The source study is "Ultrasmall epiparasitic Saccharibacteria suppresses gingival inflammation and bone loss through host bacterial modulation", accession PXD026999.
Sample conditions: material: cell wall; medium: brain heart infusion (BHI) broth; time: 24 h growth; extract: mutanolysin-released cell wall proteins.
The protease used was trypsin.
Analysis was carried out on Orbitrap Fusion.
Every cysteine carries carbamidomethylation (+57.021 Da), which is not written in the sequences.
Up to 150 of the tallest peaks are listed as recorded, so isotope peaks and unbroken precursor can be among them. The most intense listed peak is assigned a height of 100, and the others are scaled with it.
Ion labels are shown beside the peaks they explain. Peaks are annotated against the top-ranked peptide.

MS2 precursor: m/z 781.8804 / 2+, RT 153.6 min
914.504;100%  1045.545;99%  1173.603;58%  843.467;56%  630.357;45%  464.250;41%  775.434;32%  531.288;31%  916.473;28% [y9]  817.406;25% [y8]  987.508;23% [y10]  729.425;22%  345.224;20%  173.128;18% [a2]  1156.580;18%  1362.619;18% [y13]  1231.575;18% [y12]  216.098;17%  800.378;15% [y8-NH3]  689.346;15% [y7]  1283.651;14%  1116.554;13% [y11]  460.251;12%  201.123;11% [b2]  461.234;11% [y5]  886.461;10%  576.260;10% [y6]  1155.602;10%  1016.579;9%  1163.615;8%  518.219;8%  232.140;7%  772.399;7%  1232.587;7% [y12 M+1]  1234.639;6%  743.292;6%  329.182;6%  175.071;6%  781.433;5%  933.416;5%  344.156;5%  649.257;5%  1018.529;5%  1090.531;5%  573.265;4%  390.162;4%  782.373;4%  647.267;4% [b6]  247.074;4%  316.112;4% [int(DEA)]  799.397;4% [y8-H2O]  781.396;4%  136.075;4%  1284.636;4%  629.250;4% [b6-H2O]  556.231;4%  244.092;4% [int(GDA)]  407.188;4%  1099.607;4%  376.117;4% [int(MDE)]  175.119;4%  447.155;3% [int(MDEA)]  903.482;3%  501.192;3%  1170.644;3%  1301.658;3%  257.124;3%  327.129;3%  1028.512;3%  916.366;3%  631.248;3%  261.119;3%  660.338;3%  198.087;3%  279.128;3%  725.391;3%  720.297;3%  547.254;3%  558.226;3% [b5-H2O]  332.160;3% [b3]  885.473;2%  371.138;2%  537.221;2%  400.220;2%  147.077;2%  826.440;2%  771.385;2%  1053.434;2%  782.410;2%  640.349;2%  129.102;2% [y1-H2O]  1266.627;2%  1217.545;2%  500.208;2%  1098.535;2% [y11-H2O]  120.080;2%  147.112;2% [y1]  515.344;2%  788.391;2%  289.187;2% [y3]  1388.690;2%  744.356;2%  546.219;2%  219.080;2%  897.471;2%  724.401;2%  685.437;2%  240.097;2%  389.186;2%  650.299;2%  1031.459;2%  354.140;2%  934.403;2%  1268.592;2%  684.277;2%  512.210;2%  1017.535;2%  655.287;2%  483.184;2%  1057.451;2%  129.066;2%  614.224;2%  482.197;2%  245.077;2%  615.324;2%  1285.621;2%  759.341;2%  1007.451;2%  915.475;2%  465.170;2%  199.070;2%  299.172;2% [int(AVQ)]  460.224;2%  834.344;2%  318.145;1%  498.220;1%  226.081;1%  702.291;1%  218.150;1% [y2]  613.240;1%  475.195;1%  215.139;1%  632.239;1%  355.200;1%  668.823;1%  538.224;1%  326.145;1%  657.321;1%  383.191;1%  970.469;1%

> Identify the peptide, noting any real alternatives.
- SIMDEAVQLDGDAAK (confidence 0.90)

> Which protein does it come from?
ABC transporter substrate-binding protein (CYJ22_01385, A0A2I1I239), residues 458 to 472; it is shared, with other genes numbering 3.

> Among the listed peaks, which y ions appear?
y1, y2, y3, y5, y6, y7, y8, y9, y10, y11, y12 and y13.